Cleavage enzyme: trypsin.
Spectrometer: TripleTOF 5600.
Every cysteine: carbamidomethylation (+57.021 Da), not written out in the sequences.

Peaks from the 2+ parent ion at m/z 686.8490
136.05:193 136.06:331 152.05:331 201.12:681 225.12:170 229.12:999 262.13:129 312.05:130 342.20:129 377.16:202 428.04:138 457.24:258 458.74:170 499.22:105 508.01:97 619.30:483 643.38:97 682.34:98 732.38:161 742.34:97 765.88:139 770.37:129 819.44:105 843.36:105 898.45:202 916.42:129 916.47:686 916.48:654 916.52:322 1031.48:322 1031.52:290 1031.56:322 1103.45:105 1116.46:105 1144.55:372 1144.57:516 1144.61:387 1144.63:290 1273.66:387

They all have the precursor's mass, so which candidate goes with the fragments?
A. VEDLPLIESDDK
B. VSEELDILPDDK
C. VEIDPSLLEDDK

C
Matched b and y ions stand at 6 for A, 2 for B and 10 for C.

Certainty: 99%
Assigned peaks: y2 (262.13), y3 (377.16), y5 (619.30), y6 (732.38), y8 (916.47), y8^2 (458.74), y9 (1031.48), y10 (1144.57), b2 (229.12), b3 (342.20), y8-18 (898.45), a2 (201.12)